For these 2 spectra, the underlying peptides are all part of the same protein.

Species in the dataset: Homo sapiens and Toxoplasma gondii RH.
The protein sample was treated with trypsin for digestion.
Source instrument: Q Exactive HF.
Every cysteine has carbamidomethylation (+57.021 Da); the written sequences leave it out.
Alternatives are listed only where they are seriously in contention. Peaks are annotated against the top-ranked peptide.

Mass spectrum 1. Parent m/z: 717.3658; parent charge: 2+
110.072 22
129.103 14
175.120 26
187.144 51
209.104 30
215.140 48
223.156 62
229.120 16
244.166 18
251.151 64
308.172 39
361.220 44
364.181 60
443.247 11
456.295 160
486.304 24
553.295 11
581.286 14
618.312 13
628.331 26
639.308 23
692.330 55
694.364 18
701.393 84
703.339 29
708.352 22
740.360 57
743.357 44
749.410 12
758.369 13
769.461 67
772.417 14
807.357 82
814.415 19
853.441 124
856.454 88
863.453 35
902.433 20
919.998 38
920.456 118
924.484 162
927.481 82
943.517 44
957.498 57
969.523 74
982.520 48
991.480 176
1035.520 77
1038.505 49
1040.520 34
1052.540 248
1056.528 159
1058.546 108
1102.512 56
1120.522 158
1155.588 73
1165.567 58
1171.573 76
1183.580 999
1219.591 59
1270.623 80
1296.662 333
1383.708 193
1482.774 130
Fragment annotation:
y_10: 1183.580
y_11: 1296.662
y_9: 1052.540
y_8: 924.484
y_7: 853.441
y_9-NH3: 1035.520
b_2: 251.151
a_2: 223.156
b_3-H2O: 364.181
y_10-H2O: 1165.567
y_6: 740.360
internal LT-CO: 187.144
internal LT: 215.140
y_3: 361.220
y_1: 175.120
y_5: 639.308
imm. H: 110.072
prec-H2O++: 708.352
b_6: 694.364
b_5: 581.286
a_5: 553.295
Sequence: HLMQALTYDVSR (confidence 99%)

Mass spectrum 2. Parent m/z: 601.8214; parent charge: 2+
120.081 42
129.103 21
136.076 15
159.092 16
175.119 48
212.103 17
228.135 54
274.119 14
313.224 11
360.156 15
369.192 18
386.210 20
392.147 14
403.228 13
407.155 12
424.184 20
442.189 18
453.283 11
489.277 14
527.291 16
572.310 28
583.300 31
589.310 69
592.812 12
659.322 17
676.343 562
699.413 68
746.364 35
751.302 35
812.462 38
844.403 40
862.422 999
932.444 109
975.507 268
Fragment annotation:
y_6: 862.422
y_5: 676.343
y_7: 975.507
y_4: 589.310
b_3: 228.135
y_1: 175.119
y_5-NH3: 659.322
imm. W: 159.092
internal WS: 274.119
y_3: 403.228
prec-H2O++: 592.812
Sequence: GGLLWSWIDR (confidence 99%)

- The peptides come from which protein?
  Fatty acyl-CoA desaturase, putative (BN1205_092570, A0A125YNX2, Toxoplasma gondii).

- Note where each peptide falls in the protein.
  GGLLWSWIDR (924-933), HLMQALTYDVSR (942-953).

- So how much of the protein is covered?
  Coverage by residue: 22 of 1042 (2%).